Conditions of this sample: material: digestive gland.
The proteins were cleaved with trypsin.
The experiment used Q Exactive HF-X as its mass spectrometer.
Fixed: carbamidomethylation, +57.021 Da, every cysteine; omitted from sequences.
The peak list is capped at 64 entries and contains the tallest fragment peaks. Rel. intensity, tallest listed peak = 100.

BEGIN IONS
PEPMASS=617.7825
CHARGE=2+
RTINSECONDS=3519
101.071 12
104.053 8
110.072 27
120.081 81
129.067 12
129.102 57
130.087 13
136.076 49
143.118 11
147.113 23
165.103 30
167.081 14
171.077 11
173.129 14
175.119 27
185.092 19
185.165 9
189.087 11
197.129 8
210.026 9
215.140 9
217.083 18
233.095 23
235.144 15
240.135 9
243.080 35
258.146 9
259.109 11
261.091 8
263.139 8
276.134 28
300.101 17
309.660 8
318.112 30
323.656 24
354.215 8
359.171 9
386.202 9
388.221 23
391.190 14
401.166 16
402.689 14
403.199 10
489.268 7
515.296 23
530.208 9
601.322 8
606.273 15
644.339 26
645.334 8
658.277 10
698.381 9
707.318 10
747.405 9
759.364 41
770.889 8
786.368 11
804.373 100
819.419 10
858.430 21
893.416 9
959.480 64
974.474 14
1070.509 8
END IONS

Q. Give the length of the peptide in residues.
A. The peptide is 11 residues long.

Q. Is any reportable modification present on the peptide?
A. Nope.

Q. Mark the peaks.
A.
804.373  y7
129.102  y1-H2O
243.080  b2-H2O
318.112  b3
147.113  y1
233.095  a2
300.101  b3-H2O
401.166  PTSD internal
606.273  y5
402.689  y7++
974.474  y9
130.087  y1-NH3
101.071  immonium Q
786.368  y7-H2O
707.318  y6
530.208  PTSDE internal
258.146  y2-NH3
386.202  y3-H2O
261.091  b2
104.053  immonium M

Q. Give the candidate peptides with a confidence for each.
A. EMGLPTSDEQK
Confidence: 0.99
Also possible: -

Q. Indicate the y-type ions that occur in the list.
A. y1, y5, y6, y7 and y9.

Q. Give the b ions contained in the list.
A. b2 and b3.